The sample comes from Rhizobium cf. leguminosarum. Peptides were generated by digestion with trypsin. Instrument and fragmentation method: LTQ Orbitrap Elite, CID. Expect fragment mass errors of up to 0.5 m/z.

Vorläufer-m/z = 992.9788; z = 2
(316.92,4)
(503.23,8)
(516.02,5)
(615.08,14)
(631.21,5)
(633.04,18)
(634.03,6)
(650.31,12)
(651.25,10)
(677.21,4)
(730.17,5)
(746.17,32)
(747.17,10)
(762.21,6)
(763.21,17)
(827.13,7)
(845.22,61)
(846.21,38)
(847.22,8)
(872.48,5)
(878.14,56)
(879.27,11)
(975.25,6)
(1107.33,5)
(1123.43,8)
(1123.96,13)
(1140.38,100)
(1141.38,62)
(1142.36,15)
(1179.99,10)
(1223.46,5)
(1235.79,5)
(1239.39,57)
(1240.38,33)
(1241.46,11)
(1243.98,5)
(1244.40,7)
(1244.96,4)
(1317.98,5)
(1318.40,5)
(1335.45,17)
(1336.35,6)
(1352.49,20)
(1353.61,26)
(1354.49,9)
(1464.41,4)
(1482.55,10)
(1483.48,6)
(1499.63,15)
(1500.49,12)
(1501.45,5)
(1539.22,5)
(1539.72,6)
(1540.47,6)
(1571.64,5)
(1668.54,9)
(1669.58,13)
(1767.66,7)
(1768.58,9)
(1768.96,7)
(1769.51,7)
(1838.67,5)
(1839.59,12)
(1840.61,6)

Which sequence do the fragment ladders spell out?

The 2+ precursor at m/z 992.9788 corresponds to a neutral mass of 1983.943 Da.

The y-ion series, read from the C-terminus, with a start of 19.018 (water plus a proton):
y ion 316.92: +297.90 = an unread stretch
y ion 503.23: +186.31 = possibly W, or A + D, or E + G, or S + V
y ion 650.31: +147.08 = F
y ion 763.21: +112.90 = L/I
y ion 1140.38: +377.17 = an unread stretch
y ion 1239.39: +99.01 = V
y ion 1352.49: +113.10 = L/I
y ion 1499.63: +147.14 = F
Gap from the last y ion to MH+: 485.32 = an unread stretch

Stepping through the b ions from the N-terminus, beginning from a proton (1.007):
b ion 633.04: +632.03 = an unread stretch
b ion 746.17: +113.13 = L/I
b ion 845.22: +99.05 = V
b ion 1107.33: +262.11 = possibly D + F, or D + M(+15.99), or M + M, or V + Y
b ion 1335.45: +228.12 = possibly D + L/I, or E + V, or M + P, or N + N
b ion 1482.55: +147.10 = F
b ion 1539.72: +57.17 = G
b ion 1668.54: +128.82 = E
b ion 1767.66: +99.12 = V
b ion 1838.67: +71.01 = A
Taking water and the last b ion from MH+ leaves 128.27 = K/Q

b 1107.33 plus y 763.21 differs from the neutral mass plus two protons by 115.42 = D

Combined: [485.32]FLV[262.11]DLFGEVA(K/Q). These steps give only the mass of each gap. Each L may be isoleucine.

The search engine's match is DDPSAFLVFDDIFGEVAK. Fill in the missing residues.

DDPSA accounts for the 485.32 gap (calc. 485.176).
FD accounts for the 262.11 gap (calc. 262.095).
Peptide mass: 1983.947 Da (calculated).

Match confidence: 0.99
Interpreted peaks:
y10 1140.38
y10 iso1 1141.38
b8 845.22
y11 1239.39
y8 or y16^2+ 878.14
b8 iso1 846.21
y11 iso1 1240.38
b7 746.17
y12 1352.49
b6 633.04
b12 1335.45
y7 763.21
y13 1499.63
b6-H2O 615.08
y13 iso1 1500.49
y6 650.31
b7 iso1 747.17
b13 1482.55
b15 1668.54
b16 iso1 1768.58
y5 503.23
y10-NH3 1123.43
b16 1767.66
b8-H2O 827.13
b14 1539.72
b6 iso1 634.03
b13 iso1 1483.48
b12 iso1 1336.35
b17 1838.67
b12-NH3 1318.40
b10 1107.33
y3 316.92
b13-H2O 1464.41
y12^2+ 677.21